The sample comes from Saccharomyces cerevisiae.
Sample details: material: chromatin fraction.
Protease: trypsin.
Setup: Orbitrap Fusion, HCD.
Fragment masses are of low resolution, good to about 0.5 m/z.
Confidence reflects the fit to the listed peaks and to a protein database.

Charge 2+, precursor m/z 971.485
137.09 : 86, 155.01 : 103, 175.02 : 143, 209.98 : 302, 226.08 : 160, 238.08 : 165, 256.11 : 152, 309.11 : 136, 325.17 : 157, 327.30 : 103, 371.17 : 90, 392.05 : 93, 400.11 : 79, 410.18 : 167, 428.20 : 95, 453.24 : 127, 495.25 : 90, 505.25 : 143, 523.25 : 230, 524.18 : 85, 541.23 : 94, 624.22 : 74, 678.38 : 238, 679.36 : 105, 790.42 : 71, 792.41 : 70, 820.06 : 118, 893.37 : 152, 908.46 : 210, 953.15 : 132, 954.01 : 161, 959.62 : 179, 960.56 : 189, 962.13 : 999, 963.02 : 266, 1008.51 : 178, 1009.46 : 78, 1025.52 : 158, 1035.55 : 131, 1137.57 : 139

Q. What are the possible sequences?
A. GPTATITYEDTNPQQVAK[+8.0142]
P(correct): 99%
Other contenders: none found

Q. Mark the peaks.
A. 137.09: y1-H2O or b2-H2O | 155.01: b2 or y1 | 226.08: y2 | 238.08: b3-H2O | 256.11: b3 | 309.11: b4-H2O | 325.17: y3 | 400.11: a5 | 410.18: b5-H2O | 428.20: b5 | 453.24: y4 | 505.25: y9^2+ | 523.25: b6-H2O | 524.18: b6-H2O iso1 | 541.23: b6 | 624.22: b7-H2O | 678.38: y6 | 679.36: y6 iso1 | 792.41: y7 | 893.37: y8 | 962.13: precursor-H2O^2+ | 1008.51: y9 | 1009.46: y9 iso1 | 1137.57: y10